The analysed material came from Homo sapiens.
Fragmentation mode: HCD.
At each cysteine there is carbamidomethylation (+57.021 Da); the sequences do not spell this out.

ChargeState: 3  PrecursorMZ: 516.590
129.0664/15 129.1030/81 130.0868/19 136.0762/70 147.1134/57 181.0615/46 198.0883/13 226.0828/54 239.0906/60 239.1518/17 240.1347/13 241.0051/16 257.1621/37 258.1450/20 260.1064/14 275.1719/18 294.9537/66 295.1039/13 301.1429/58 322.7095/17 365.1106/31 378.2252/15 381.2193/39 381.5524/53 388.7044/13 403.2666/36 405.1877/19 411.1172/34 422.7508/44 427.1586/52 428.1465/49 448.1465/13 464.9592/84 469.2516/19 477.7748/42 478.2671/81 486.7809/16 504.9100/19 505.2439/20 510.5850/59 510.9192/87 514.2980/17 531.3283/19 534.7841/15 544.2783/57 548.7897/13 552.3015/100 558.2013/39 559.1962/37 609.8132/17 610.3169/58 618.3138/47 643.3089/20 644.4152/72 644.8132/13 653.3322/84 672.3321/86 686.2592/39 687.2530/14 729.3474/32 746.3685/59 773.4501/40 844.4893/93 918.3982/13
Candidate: QNSDMQAELQKKQ [secure, 99%]
Chemical formula: C62H106N20O24S
Monoisotopic mass: 1546.7410 Da
Bond coverage: 10 of 12
Measured neutral mass: 1546.748 Da
Order not fixed by the main ion series: Q1-N2, K12-Q13
Marked peaks: 275.1719 y(2)+ | 403.2666 y(3)+ | 531.3283 y(4)+ | 644.4152 y(5)+ | 322.7095 y(5)++ | 773.4501 y(6)+ | 844.4893 y(7)+ | 422.7508 y(7)++ | 486.7809 y(8)++ | 552.3015 y(9)++ | 609.8132 y(10)++ | 653.3322 y(11)++ | 129.0664 y(1)-H2O+ | 257.1621 y(2)-H2O+ | 258.1450 y(2)-NH3+ | 514.2980 y(4)-NH3+ | 378.2252 y(6)-H2O++ | 477.7748 y(8)-H2O++ | 478.2671 y(8)-NH3++ | 644.8132 y(11)-NH3++ | 226.0828 b(2)-NH3+ | 427.1586 b(4)-H2O+ | 428.1465 b(4)-NH3+ | 558.2013 b(5)-H2O+ | 686.2592 b(6)-H2O+ | 687.2530 b(6)-NH3+ | 510.5850 precursor-H2O+++ | 510.9192 precursor-NH3+++ | 260.1064 int(MQ)